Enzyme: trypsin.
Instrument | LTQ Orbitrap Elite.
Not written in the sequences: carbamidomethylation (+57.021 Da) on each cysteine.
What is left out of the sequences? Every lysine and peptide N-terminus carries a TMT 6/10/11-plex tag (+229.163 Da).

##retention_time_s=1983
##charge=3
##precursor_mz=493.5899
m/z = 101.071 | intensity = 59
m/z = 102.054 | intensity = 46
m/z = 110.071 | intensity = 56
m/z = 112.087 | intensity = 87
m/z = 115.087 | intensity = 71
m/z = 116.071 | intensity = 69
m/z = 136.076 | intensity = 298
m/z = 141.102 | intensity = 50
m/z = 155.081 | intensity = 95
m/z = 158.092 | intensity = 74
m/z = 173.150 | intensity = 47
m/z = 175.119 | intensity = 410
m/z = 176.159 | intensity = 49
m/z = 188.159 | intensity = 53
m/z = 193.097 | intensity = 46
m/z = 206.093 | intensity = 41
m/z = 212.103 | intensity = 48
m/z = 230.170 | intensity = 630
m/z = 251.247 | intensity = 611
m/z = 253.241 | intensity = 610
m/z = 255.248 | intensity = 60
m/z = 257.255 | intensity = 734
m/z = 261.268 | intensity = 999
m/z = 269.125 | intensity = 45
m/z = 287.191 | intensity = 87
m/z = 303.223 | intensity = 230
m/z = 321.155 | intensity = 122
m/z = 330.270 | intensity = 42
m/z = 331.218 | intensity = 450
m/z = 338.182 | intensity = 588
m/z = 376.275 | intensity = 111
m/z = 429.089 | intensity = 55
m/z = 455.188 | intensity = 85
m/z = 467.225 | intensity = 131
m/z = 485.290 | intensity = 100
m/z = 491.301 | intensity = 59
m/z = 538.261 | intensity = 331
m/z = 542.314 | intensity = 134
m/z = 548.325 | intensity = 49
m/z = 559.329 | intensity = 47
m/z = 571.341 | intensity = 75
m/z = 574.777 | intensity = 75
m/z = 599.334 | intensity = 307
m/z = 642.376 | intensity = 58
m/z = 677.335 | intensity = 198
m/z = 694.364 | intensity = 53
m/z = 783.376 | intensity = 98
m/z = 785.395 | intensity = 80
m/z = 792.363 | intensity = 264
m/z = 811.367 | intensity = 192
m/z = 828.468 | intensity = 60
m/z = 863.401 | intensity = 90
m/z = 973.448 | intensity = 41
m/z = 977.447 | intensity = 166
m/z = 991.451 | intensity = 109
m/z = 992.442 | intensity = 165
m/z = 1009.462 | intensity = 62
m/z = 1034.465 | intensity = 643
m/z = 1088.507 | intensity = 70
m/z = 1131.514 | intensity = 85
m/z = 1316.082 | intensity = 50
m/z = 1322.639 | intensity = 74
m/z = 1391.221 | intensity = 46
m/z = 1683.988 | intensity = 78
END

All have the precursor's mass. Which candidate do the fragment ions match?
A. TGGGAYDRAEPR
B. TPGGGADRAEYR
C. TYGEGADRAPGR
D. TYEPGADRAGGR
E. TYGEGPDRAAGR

It is B, TPGGGADRAEYR. Totals of matched b and y ions: 3 for A, 11 for B, 3 for C, 3 for D and 3 for E.

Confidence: 99%
Fragment assignments: {"175.119": "y1", "338.182": "y2", "467.225": "y3", "538.261": "y4", "694.364": "y5", "574.777": "y11(2+)", "331.218": "b1", "485.290": "b3", "542.314": "b4", "599.334": "b5", "785.395": "b7", "158.092": "y1-17", "321.155": "y2-17", "677.335": "y5-17", "792.363": "y6-17", "863.401": "y7-17", "977.447": "y9-17", "1034.465": "y10-17", "1131.514": "y11-17", "303.223": "a1", "571.341": "a5", "155.081": "PG internal", "212.103": "PGG internal", "269.125": "PGGG internal", "455.188": "PGGGAD internal", "102.054": "immonium E", "112.087": "immonium R-17", "136.076": "immonium Y", "230.170": "whole tag"}